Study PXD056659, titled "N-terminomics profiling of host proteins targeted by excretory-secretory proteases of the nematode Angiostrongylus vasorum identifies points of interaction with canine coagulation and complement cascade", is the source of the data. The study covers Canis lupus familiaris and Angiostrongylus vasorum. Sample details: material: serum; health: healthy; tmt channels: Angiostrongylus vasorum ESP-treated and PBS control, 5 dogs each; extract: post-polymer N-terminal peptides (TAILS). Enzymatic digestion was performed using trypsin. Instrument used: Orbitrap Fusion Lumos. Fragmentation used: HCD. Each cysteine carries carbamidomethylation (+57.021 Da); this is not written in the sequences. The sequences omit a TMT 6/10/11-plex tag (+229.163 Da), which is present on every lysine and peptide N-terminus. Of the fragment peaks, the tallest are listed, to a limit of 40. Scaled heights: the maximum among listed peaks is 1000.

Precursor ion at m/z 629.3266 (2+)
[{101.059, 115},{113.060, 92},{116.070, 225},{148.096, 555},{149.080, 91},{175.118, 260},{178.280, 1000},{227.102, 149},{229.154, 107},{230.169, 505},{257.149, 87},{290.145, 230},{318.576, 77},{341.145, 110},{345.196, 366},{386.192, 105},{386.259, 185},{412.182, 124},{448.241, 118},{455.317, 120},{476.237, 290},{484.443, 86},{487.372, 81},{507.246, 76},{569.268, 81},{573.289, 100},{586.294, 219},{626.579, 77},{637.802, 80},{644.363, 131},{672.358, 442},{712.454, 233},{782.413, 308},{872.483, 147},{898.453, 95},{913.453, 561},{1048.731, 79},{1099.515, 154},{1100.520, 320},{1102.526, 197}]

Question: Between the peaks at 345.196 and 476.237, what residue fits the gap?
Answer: That is a gap of 131.041, so it matches methionine (M) (residue mass 131.040).

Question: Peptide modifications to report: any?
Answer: No, none to report.

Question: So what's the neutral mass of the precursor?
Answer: By the relation M = (m/z − 1.00728) × 2, M is 1256.639 Da.

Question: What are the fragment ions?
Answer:
- y1, 175.118
- intact tag, 230.169
- int(PEN), 341.145
- b1, 345.196
- int(PENA), 412.182
- a2, 448.241
- b2, 476.237
- y5-NH3, 569.268
- b3, 573.289
- y5, 586.294
- a4, 644.363
- b4, 672.358
- y7, 782.413
- b6, 898.453
- y8, 913.453

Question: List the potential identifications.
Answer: {"DMPVPENAR": "high"}

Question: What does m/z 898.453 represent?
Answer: m/z: 898.453 | Ion: b6 | Description: the first 6 residues (DMPVPE), charge 1+